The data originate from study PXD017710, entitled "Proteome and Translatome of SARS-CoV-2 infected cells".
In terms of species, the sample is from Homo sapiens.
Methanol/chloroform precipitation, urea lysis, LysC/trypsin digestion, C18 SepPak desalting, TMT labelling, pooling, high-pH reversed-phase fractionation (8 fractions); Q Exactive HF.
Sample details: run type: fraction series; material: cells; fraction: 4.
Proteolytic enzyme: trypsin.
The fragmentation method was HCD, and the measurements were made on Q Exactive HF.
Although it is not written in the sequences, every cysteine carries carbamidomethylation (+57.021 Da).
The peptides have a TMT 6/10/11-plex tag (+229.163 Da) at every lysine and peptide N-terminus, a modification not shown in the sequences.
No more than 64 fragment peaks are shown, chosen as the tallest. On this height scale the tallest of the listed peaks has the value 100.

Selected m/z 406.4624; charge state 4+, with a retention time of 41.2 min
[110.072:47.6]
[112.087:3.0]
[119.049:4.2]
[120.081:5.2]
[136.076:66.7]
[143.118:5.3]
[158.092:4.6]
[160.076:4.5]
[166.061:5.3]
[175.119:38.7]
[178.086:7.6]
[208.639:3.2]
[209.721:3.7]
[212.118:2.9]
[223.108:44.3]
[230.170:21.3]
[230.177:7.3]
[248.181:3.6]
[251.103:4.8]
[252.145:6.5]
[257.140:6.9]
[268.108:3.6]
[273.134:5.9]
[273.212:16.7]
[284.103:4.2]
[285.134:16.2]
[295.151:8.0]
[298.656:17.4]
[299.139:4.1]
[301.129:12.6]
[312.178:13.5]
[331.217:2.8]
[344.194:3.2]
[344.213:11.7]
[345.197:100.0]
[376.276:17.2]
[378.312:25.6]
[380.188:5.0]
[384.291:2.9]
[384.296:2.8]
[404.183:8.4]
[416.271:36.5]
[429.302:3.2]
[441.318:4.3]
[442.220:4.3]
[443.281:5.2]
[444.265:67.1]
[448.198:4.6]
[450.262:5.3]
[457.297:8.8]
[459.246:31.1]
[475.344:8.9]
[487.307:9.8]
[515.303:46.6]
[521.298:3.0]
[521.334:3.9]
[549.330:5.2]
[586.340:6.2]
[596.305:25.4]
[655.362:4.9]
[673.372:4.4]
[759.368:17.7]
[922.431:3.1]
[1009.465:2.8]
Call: DVAVSYYHFHR (secure, 99%)
Monoisotopic mass: 1621.8204 Da
Intensity explained: 75%
Cleavages seen: 10 of 10
Source protein: Sulfotransferase 1A3 (SULT1A3, P0DMM9)
Position in protein: 134-144
Ion assignments:
[110.072:47.6] imm H
[112.087:3.0] imm R-NH3
[119.049:4.2] unknown
[120.081:5.2] imm F
[136.076:66.7] imm Y
[143.118:5.3] unknown
[158.092:4.6] y1-NH3
[160.076:4.5] unknown
[166.061:5.3] unknown
[175.119:38.7] y1
[178.086:7.6] unknown
[208.639:3.2] unknown
[209.721:3.7] unknown
[212.118:2.9] unknown
[223.108:44.3] int(SY-CO)
[230.170:21.3] cleaved tag
[230.177:7.3] unknown
[248.181:3.6] unknown
[251.103:4.8] int(SY)
[252.145:6.5] unknown
[257.140:6.9] int(HF-CO)
[268.108:3.6] unknown
[273.134:5.9] int(YH-CO)
[273.212:16.7] unknown
[284.103:4.2] unknown
[285.134:16.2] int(HF)
[295.151:8.0] y2-NH3
[298.656:17.4] y4 2+
[299.139:4.1] unknown
[301.129:12.6] int(YH)
[312.178:13.5] y2
[331.217:2.8] unknown
[344.194:3.2] unknown
[344.213:11.7] unknown
[345.197:100.0] b1
[376.276:17.2] unknown
[378.312:25.6] unknown
[380.188:5.0] y5 2+
[384.291:2.9] unknown
[384.296:2.8] unknown
[404.183:8.4] unknown
[416.271:36.5] a2
[429.302:3.2] unknown
[441.318:4.3] unknown
[442.220:4.3] y3-NH3
[443.281:5.2] unknown
[444.265:67.1] b2
[448.198:4.6] int(YHF)
[450.262:5.3] unknown
[457.297:8.8] unknown
[459.246:31.1] y3
[475.344:8.9] unknown
[487.307:9.8] a3
[515.303:46.6] b3
[521.298:3.0] unknown
[521.334:3.9] unknown
[549.330:5.2] unknown
[586.340:6.2] unknown
[596.305:25.4] y4
[655.362:4.9] unknown
[673.372:4.4] unknown
[759.368:17.7] y5
[922.431:3.1] y6
[1009.465:2.8] y7